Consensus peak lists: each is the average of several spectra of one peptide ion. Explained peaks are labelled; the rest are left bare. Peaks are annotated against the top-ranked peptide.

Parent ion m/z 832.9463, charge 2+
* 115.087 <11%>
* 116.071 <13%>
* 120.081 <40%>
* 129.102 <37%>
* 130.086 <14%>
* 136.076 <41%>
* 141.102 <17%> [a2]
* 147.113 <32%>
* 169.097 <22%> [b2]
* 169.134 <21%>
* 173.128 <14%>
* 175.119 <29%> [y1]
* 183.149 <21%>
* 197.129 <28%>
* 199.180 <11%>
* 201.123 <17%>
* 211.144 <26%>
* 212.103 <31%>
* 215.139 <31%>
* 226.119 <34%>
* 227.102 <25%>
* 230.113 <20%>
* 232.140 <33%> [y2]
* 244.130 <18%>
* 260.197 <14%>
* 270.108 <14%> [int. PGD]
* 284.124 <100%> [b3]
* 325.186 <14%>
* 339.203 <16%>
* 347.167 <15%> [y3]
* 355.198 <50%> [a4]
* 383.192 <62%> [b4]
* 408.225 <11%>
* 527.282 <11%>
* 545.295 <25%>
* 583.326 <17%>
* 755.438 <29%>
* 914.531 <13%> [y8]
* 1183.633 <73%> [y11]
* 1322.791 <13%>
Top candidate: PADVVPGDILLLDDGR - 0.99
Mods: none | Molecular formula: C73H121N19O25 | Calculated monoisotopic mass: 1663.8781 Da | Intensity explained: 40% | Protein: Pyruvate kinase II (pykA, P21599) | Location: 118-133 | Organism: Escherichia coli | Order not fixed by the main ion series: P1-A2, P6-D8, I9-D13

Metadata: The sample originates from Escherichia coli. Ions fragmented via HCD.